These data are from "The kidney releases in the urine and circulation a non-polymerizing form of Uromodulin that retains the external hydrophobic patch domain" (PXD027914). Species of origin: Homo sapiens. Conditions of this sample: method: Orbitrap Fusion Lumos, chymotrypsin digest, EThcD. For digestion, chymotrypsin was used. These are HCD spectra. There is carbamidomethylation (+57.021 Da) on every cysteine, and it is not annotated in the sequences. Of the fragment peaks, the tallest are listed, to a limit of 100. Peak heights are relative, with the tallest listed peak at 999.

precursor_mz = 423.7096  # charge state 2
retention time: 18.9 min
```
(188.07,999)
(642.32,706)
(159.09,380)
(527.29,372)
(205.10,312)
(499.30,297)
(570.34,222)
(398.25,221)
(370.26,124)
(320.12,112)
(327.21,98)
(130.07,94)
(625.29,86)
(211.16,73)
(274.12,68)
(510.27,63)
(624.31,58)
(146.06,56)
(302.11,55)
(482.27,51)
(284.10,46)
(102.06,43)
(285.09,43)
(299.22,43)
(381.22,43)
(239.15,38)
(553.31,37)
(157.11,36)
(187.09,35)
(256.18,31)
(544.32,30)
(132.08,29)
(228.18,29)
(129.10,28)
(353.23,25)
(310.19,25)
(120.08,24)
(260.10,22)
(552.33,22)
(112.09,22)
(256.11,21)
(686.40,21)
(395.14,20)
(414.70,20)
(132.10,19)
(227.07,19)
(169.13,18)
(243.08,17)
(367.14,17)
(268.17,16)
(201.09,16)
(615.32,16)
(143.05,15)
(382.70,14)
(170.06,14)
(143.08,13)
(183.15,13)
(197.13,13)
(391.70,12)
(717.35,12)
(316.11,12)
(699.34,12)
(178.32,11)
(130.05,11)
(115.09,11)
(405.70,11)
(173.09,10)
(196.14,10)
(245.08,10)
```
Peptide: RVAAEDW
Est. probability: 95%
Elemental formula: C37H55N11O12
Precursor mass error: +1.7 ppm
Share of listed intensity explained: 60%
Cleavages seen: 5 of 6
Neutral mass: 845.405 Da
Stretches of unproven order: R1-V2
Ions assigned: 642.32: b6, 159.09: immonium W, 527.29: b5, 205.10: y1, 499.30: a5, 398.25: b4, 370.26: a4, 320.12: y2, 327.21: b3, 625.29: b6-NH3, 510.27: b5-NH3, 624.31: b6-H2O, 302.11: y2-H2O, 102.06: immonium E, 299.22: a3, 381.22: b4-NH3, 239.15: b2-NH3, 187.09: y1-H2O, 256.18: b2, 228.18: a2, 310.19: b3-NH3, 112.09: immonium R-NH3, 414.70: prec-H2O^2, 227.07: internal ED-H2O, 201.09: internal AE, 143.08: internal AA, 316.11: internal AED, 115.09: internal AA-CO, 173.09: internal AE-CO, 245.08: internal ED